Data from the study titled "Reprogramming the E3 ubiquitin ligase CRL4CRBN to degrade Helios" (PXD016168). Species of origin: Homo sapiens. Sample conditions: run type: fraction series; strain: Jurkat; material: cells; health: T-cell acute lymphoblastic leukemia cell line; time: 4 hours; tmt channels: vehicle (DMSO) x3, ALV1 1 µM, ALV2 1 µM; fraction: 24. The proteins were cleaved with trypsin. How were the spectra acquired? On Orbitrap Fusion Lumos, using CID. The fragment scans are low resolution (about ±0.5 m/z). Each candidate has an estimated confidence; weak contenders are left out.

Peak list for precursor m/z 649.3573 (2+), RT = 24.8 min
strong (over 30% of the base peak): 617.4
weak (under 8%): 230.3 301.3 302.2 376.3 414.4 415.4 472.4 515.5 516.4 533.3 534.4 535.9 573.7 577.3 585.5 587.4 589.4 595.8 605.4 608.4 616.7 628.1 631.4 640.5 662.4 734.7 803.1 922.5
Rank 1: (tmt)-SSEEM(ox)IK(tmt)
Estimated probability: 90%
Other candidates: nothing close
Mods: a TMT 6/10/11-plex tag on the N-terminus, oxidation on M5 and a TMT 6/10/11-plex tag on K7
Calculated monoisotopic mass: 1296.7001 Da
Share of listed intensity explained: 7%
Bonds covered: 0 of 6
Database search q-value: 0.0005
Protein: Synergin gamma (SYNRG, Q9UMZ2)
Protein positions: 1050-1056
Taxon: Homo sapiens
Order taken from the database: S1-K7
Labelled peaks:
b3-NH3: 516.4
parent-H2O++: 640.5